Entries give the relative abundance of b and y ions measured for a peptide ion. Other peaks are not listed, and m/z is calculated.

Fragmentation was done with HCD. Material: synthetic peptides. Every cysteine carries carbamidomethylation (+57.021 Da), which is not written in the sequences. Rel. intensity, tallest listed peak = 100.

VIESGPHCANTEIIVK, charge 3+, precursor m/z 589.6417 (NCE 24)
[147.11:1] y1
[213.16:18] b2
[246.18:2] y2
[342.20:2] b3
[641.33:3] y11^2
[669.85:5] y12^2
[713.36:20] y13^2
[777.88:100] y14^2
[834.42:19] y15^2

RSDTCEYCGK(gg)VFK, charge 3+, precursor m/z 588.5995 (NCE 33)
[147.11:26] y1
[197.13:2] y3^2
[244.14:2] b2
[294.18:18] y2
[359.17:14] b3
[375.15:3] b6^2
[393.25:11] y3
[426.72:7] y6^2
[460.22:35] b4
[620.25:40] b5
[635.39:10] y4
[692.41:52] y5
[749.29:100] b6
[852.44:57] y6
[912.35:27] b7
[1015.50:23] y7
[1072.38:5] b8
[1129.40:4] b9
[1144.55:5] y8

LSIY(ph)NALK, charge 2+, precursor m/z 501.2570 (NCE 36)
[147.11:27] y1
[201.12:33] b2
[260.20:18] y2
[331.23:20] y3
[401.20:15] y6^2
[444.71:4] y7^2
[445.28:23] y4
[671.28:11] b5
[688.31:93] y5
[742.32:6] b6
[801.39:52] y6
[888.42:100] y7

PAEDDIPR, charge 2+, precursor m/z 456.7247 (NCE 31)
[169.10:38] b2
[175.12:12] y1
[272.17:22] y2
[298.14:7] b3
[385.26:34] y3
[413.17:4] b4
[500.28:25] y4
[528.19:9] b5
[615.31:26] y5
[744.35:71] y6
[815.39:100] y7

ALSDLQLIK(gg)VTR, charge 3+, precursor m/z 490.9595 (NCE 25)
[175.12:9] y1
[185.13:37] b2
[272.16:2] b3
[276.17:14] y2
[309.19:9] y4^2
[365.73:7] y5^2
[375.24:21] y3
[422.27:4] y6^2
[486.30:8] y7^2
[542.85:17] y8^2
[600.36:8] y9^2
[617.37:54] y4
[628.33:4] b6
[643.88:100] y10^2
[700.42:9] y11^2
[730.46:41] y5
[741.41:5] b7
[843.54:36] y6
[971.60:14] y7

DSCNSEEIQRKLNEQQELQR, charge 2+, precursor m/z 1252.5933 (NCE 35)
[175.12:57] y1
[303.18:8] y2
[363.10:3] b3
[416.26:32] y3
[477.14:3] b4
[545.30:8] y4
[564.17:5] b5
[673.36:6] y5
[693.21:2] b6
[721.40:5] y11^2
[785.43:5] y12^2
[801.42:25] y6
[822.26:6] b7
[841.97:30] y13^2
[906.49:25] y14^2
[930.46:5] y7
[971.01:3] y15^2
[980.44:2] b16^2
[1014.53:6] y16^2
[1044.51:11] y8
[1071.55:5] y17^2
[1101.51:2] b18^2
[1151.56:2] y18^2
[1157.59:11] y9
[1195.08:100] y19^2
[1219.50:3] b10
[1285.69:10] y10

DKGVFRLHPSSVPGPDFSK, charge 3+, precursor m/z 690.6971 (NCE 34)
[147.11:28] y1
[234.14:19] y2
[244.13:6] b2
[301.15:3] b3
[374.19:11] y7^2
[381.21:20] y3
[477.27:22] b8^2
[496.24:3] y4
[525.80:4] b9^2
[559.28:6] y11^2
[569.31:9] b10^2
[593.29:15] y5
[612.83:10] b11^2
[650.31:14] y6
[662.36:8] b12^2
[703.39:6] b6
[739.40:6] b14^2
[747.37:100] y7
[835.94:3] y15^2
[845.44:6] b16^2
[846.44:6] y8
[913.98:11] y17^2
[918.97:5] b17^2
[933.47:5] y9
[953.53:41] b8
[1020.50:3] y10
[1117.55:6] y11
[1323.72:5] b12

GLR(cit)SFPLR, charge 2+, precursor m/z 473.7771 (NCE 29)
[171.11:22] b2
[175.12:8] y1
[266.67:6] y4^2
[288.20:2] y2
[328.20:5] b3
[385.26:31] y3
[388.72:4] y6^2
[532.32:20] y4
[619.36:100] y5
[776.44:10] y6

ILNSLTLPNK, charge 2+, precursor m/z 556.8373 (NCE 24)
[147.11:2] y1
[227.18:64] b2
[261.16:2] y2
[341.22:14] b3
[358.21:43] y3
[428.25:10] b4
[443.75:8] y8^2
[471.29:14] y4
[500.30:9] y9^2
[541.33:7] b5
[572.34:40] y5
[642.38:5] b6
[685.42:15] y6
[755.47:4] b7
[772.46:24] y7
[886.50:100] y8
[999.58:14] y9

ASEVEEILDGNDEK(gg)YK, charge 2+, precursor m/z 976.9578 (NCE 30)
[147.11:6] y1
[159.08:8] b2
[288.12:38] b3
[310.18:13] y2
[387.19:23] b4
[516.23:17] b5
[552.31:19] y3
[645.27:38] b6
[681.36:18] y4
[758.36:22] b7
[783.87:3] y12^2
[796.38:10] y5
[833.40:3] y13^2
[871.44:4] b8
[910.43:10] y6
[967.45:70] y7
[986.47:3] b9
[1082.47:88] y8
[1195.56:100] y9
[1308.64:35] y10
[1437.69:23] y11
[1566.73:21] y12

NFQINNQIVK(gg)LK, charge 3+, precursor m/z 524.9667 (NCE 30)
[147.11:8] y1
[260.20:15] y2
[262.12:11] b2
[301.21:3] y4^2
[390.18:23] b3
[502.33:36] y3
[503.26:12] b4
[535.82:2] y8^2
[601.40:100] y4
[656.39:3] y10^2
[714.49:39] y5
[731.35:5] b6
[842.55:3] y6
[956.59:4] y7
[1070.63:4] y8